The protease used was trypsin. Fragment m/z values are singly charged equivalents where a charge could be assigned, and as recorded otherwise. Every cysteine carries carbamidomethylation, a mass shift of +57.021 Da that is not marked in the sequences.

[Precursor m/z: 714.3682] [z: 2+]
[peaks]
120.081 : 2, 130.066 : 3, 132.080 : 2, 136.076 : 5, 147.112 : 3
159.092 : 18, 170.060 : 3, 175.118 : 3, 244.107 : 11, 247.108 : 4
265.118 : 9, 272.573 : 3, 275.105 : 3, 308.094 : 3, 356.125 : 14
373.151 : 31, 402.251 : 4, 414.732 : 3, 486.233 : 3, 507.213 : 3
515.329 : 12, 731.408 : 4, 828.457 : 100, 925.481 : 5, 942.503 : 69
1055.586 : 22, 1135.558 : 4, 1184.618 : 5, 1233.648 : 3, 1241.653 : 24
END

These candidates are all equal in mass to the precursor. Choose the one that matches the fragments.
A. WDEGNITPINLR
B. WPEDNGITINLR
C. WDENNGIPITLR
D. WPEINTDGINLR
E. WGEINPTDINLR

E, namely WGEINPTDINLR. Ion types: b and y; matched: 4 for A, 4 for B, 2 for C, 4 for D and 13 for E.

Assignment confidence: 99%
Ions assigned:
159.092	imm(W)
175.118	y1
244.107	b2
373.151	b3
402.251	y3
414.732	y7 2+
486.233	b4
515.329	y4
731.408	y6
828.457	y7
925.481	y8-NH3
942.503	y8
1055.586	y9
1184.618	y10
1241.653	y11